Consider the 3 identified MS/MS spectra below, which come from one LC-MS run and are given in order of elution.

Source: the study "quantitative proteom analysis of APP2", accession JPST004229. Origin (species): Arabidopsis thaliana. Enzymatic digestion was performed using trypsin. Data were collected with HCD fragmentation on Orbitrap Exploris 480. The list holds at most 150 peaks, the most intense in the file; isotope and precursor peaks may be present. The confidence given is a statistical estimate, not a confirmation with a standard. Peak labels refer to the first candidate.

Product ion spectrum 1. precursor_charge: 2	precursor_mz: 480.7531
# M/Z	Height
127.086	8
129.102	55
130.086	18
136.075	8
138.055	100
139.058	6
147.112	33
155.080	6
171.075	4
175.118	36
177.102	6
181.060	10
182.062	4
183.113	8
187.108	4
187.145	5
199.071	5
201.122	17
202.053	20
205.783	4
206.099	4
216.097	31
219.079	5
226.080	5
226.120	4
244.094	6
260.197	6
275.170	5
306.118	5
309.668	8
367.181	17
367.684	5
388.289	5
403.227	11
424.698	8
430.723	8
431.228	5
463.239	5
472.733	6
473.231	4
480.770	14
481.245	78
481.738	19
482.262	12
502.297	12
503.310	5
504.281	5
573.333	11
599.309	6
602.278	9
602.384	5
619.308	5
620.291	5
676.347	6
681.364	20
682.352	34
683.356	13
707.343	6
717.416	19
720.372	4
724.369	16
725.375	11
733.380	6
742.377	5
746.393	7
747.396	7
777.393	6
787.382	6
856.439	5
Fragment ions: y1 +K at 147.112, y2 +L at 260.197, y3 +K at 388.289, y4 +D at 503.310, y5 +V at 602.384, y6 +D at 717.416, b2 +NE at 244.094, y1-H2O at 129.102, y1-NH3 at 130.086, b2-H2O at 226.080, a2 at 216.097
Ranking:
#1 NEDVDKLK 0.99
Cleavages seen: 6 of 7; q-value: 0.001; Neutral mass: 959.492 Da

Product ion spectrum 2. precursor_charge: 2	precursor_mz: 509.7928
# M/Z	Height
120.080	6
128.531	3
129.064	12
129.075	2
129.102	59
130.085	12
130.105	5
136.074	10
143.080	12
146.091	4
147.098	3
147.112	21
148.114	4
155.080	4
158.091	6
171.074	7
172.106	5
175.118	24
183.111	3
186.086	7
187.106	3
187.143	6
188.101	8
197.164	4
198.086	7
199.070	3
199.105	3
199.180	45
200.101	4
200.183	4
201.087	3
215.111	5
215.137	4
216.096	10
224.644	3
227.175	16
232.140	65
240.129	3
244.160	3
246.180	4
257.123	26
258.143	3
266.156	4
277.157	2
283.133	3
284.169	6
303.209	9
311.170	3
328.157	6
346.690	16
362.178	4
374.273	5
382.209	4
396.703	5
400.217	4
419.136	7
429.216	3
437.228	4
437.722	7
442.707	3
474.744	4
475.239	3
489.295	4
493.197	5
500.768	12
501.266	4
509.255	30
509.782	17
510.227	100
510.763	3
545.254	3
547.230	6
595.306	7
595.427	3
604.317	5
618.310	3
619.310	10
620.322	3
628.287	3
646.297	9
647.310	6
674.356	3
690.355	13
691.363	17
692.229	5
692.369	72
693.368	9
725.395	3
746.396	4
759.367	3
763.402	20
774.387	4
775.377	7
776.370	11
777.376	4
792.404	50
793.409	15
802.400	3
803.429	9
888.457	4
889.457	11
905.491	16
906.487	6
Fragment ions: y1 +K at 147.112, y2 +V at 246.180, y3 +K at 374.273, y4 +D at 489.295, y5 +D at 604.317, y6 +S at 691.363, y7 +T at 792.404, y7²⁺ at 396.703, y8 +L at 905.491, b2 +IL at 227.175, y1-H2O at 129.102, y1-NH3 at 130.085, y7-H2O at 774.387, y7-NH3 at 775.377, y8-NH3 at 888.457, a2 at 199.180, TSDD internal at 419.136, y1-H2O iso1 at 130.105, y1 iso1 at 148.114, a2 iso1 at 200.183, y7 iso1 at 793.409, y8 iso1 at 906.487
Ranking:
#1 ILTSDDKVK 0.99
Cleavages seen: 8 of 8; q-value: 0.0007; Neutral mass: 1017.571 Da

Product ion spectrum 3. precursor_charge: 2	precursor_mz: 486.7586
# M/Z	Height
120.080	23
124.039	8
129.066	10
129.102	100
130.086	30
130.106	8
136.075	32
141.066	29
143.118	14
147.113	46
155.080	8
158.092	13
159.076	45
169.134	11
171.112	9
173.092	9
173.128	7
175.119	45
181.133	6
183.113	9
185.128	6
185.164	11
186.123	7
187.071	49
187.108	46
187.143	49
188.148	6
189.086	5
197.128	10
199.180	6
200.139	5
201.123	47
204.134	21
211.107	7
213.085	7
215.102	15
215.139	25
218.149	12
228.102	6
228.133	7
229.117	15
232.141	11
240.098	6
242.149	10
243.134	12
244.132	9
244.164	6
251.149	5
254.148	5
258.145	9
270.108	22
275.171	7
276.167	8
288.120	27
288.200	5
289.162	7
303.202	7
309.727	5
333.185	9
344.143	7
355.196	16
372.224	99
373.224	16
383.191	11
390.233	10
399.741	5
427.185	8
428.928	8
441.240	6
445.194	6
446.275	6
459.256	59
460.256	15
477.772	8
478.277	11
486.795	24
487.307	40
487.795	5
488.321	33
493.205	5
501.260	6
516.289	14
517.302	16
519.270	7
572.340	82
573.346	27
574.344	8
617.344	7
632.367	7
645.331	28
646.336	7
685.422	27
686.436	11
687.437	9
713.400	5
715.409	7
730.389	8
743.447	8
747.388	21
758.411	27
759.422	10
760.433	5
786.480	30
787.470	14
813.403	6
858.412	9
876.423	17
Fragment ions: y1 +R at 175.119, y2 +N at 289.162, y4 +QV at 516.289, y5 +E at 645.331, y6 +I at 758.411, b2 +DV at 215.102, y1-NH3 at 158.092, a2 at 187.108, y5 iso1 at 646.336
Ranking:
#1 DVIEQVNR 0.90
Cleavages seen: 5 of 7; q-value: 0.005; Neutral mass: 971.503 Da
Likely also present: GETIISPGAK, charge 2, m/z 486.77; its peaks: y1 at 147.113, b2 at 187.071, y2 at 218.149, y3 at 275.171, b3 at 288.120, y4 at 372.224, y5 at 459.256, y6 at 572.340, y7 at 685.422